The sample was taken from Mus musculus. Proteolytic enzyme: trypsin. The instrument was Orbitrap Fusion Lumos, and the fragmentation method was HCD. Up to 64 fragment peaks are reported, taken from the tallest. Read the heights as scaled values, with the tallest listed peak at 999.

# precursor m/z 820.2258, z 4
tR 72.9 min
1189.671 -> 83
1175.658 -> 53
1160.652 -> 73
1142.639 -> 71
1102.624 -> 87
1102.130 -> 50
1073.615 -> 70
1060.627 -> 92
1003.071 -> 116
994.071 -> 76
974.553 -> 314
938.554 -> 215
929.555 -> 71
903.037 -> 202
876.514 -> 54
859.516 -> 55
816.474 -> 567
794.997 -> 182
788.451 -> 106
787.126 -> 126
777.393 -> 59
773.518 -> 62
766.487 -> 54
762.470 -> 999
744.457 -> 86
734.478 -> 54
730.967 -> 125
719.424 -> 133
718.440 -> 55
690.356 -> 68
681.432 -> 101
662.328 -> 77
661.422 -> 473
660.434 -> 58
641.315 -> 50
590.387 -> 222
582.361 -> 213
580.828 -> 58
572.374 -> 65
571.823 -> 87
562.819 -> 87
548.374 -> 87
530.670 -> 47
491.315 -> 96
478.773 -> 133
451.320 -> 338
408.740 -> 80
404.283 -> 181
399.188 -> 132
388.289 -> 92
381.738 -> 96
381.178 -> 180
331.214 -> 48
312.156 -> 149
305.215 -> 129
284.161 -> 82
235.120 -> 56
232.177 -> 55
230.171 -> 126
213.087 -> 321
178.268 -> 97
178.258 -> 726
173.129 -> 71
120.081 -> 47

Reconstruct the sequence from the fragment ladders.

The precursor m/z of 820.2258 at charge 4+ translates to a neutral mass of 3276.874 Da.

Starting from water plus a proton (19.018), the y series reads from the C-terminus:
y1 451.320: +432.302 = K(+304.21)
y2 582.361: +131.041 = M
y3 719.424: +137.063 = H
y4 816.474: +97.050 = P
y5 929.555: +113.081 = L/I
Difference between MH+ and the last y ion: 2348.33 = residues left unassigned

b ladder, starting at 1.007 for a proton, read from the N-terminus:
b1 404.283: +403.276 = V with the terminal +304.21
b2 491.315: +87.032 = S
b3 590.387: +99.072 = V
b4 661.422: +71.035 = A
b5 762.470: +101.048 = T
b6 859.516: +97.046 = P
b7 974.553: +115.037 = D
b8 1073.615: +99.062 = V
b9 1160.652: +87.037 = S

From b 1160.652, y 929.555 and the neutral mass: 1188.68 = residues left unassigned

From these steps alone: (tmtpro)-VSVATPDVS<gap 1188.68>LPHMK(tmtpro). Any L could be I.

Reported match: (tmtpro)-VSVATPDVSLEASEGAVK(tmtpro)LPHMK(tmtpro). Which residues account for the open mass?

LEASEGAVK(tmtpro) weighs 1188.667, for the gap of 1188.68.
Its calculated mass is 3276.857 Da, and the precursor gives 3276.874.

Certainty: confident
Peak annotations:
213.087  PD internal
235.120  PH internal
305.215  cleaved tag
312.156  PDV internal
399.188  PDVS internal
404.283  b1
408.740  y4(2+)
451.320  y1
491.315  b2
572.374  b3-H2O
582.361  y2
590.387  b3
641.315  PDVSLE internal
660.434  GAVK(tmtpro) internal
661.422  b4
681.432  y6(2+)
719.424  y3
730.967  y7(2+)
734.478  a5
744.457  b5-H2O
762.470  b5
766.487  y8(2+)
794.997  y9(2+)
816.474  y4
859.516  b6
903.037  y11(2+)
929.555  y5
938.554  y12(2+)
974.553  b7
994.071  y13-H2O(2+)
1003.071  y13(2+)
1073.615  b8
1142.639  b9-H2O
1160.652  b9